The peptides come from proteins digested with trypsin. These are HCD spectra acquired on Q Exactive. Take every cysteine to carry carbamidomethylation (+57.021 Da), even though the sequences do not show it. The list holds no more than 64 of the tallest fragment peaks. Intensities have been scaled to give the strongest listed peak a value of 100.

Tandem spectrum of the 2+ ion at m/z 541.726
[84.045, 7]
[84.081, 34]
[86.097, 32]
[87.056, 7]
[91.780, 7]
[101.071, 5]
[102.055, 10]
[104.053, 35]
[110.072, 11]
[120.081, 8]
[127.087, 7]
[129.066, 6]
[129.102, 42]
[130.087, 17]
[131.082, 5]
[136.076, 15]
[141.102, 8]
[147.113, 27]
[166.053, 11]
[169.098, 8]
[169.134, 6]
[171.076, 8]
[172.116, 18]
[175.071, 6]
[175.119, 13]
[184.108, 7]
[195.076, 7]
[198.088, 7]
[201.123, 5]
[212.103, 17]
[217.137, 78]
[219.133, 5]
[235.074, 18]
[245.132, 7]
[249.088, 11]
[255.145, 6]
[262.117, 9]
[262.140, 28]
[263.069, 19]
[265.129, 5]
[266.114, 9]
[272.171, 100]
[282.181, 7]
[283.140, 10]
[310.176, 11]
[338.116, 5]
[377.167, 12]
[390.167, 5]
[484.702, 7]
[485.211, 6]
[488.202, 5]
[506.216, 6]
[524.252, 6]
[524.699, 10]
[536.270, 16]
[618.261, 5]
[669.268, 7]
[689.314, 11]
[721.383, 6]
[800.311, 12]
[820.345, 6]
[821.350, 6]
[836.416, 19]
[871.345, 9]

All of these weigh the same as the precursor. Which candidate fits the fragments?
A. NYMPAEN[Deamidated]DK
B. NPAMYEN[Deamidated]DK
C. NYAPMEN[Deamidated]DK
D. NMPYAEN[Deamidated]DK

Answer B: NPAMYEN[Deamidated]DK. The counts of b and y ions that match are 5 for A, 10 for B, 5 for C and 5 for D.

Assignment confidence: confident
Fragment annotation:
y1-H2O: 129.102
Imm-M: 104.053
Imm-K-NH3: 84.081
y2: 262.140
y1: 147.113
b2: 212.103
y1-NH3: 130.087
Imm-Y: 136.076
y6: 800.311
y3: 377.167
Imm-E: 102.055
b3: 283.140
b3-NH3: 266.114
y7: 871.345
a2: 184.108
b2-NH3: 195.076
y8²⁺: 484.702
a1: 87.056
Imm-E-H2O: 84.045
y5: 669.268
y4: 506.216
a3: 255.145
b3-H2O: 265.129
y4-H2O: 488.202